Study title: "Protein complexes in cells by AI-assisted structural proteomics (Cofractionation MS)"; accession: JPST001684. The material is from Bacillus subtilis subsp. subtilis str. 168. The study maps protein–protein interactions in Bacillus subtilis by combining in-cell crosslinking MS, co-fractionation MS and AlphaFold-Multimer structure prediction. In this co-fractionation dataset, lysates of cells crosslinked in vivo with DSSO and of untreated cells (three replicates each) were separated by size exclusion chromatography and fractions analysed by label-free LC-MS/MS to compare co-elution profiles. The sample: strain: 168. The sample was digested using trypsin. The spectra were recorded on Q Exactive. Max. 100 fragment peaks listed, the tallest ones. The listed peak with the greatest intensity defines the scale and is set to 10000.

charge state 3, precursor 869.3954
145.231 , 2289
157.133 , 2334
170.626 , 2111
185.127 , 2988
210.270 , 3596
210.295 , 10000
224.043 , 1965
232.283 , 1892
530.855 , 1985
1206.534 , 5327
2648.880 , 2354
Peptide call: ALDQANAMAELNSAPQDDM(+15.99)ADLSAK
Estimated confidence: 60%
Neutral mass: 2605.164 Da
Peak identities:
1206.534 → y11
185.127 → b2
157.133 → a2